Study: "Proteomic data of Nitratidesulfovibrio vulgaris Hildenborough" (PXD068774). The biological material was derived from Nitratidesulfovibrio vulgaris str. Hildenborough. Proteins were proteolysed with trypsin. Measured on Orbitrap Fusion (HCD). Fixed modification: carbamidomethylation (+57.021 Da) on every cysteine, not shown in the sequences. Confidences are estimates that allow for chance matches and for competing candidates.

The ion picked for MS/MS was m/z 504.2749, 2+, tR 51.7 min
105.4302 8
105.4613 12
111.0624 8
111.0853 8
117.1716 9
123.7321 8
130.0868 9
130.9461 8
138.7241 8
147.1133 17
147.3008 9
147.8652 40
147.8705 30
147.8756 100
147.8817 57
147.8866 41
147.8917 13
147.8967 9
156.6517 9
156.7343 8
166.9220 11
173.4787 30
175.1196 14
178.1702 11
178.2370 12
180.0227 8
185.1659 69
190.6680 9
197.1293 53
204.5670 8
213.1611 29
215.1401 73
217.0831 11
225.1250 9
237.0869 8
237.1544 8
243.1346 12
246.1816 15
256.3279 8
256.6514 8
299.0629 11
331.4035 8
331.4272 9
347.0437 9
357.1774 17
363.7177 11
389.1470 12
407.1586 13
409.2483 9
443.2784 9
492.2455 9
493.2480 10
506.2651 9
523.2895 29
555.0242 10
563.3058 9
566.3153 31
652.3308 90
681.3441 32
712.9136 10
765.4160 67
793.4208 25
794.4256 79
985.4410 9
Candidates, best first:
1. ELLENYVK 99%
Molecular formula: C46H74N10O15; Precursor error: +1.7 ppm; Matched intensity: 28%; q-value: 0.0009; Source protein: Ribonuclease Y (rny, Q728D2); Protein's organism: Nitratidesulfovibrio vulgaris; Neutral mass: 1006.535 Da; Order not shown by the fragments: E1-L2
Fragment annotation: y1-NH3 = 130.0868; y1 = 147.1133; a2 = 215.1401; b2-H2O = 225.1250; b2 = 243.1346; y2 = 246.1816; int. LEN = 357.1774; int. ENY-H2O = 389.1470; int. ENY = 407.1586; y3 = 409.2483; y4-NH3 = 506.2651; y4 = 523.2895; y5 = 652.3308; y6 = 765.4160